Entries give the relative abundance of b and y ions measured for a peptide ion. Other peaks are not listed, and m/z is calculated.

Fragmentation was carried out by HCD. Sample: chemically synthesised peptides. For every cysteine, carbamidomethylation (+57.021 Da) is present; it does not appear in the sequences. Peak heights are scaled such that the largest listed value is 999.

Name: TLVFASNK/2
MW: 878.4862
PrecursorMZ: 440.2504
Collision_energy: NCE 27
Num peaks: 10
147.11 30 y1
215.14 989 b2
261.16 100 y2
314.21 100 b3
333.18 50 y6 2+
348.19 160 y3
419.22 270 y4
566.29 639 y5
665.36 999 y6
778.45 30 y7

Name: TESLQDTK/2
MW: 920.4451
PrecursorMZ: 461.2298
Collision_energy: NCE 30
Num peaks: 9
147.11 180 y1
231.10 340 b2
248.16 360 y2
318.13 60 b3
363.19 150 y3
491.25 130 y4
604.33 100 y5
691.36 999 y6
820.40 160 y7

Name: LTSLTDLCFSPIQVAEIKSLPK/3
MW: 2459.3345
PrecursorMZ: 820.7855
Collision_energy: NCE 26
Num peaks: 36
147.11 47 y1
215.14 458 b2
244.17 482 y2
302.17 165 b3
357.25 47 y3
415.26 106 b4
443.27 47 y8 2+
444.28 141 y4
492.81 47 y9 2+
516.30 94 b5
556.84 35 y10 2+
572.38 129 y5
631.33 153 b6
661.91 353 y12 2+
685.46 106 y6
705.42 411 y13 2+
744.41 165 b7
778.96 494 y14 2+
814.50 129 y7
858.97 976 y15 2+
885.54 306 y8
904.44 71 b8
915.51 447 y16 2+
973.03 717 y17 2+
984.61 153 y9
1023.55 999 y18 2+
1051.51 24 b9
1080.09 212 y19 2+
1112.67 153 y10
1123.61 611 y20 2+
1138.54 47 b10
1174.13 106 y21 2+
1322.80 353 y12
1409.84 212 y13
1556.90 71 y14
1716.94 24 y15

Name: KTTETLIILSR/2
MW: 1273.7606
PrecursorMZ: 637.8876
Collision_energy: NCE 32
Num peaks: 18
175.12 100 y1
230.15 150 b2
262.15 80 y2
331.20 30 b3
375.24 120 y3
460.24 40 b4
488.32 250 y4
561.29 30 b5
601.40 320 y5
674.37 50 b6
714.49 270 y6
787.46 60 b7
815.53 490 y7
900.54 40 b8
944.58 340 y8
1013.62 10 b9
1045.63 999 y9
1146.67 979 y10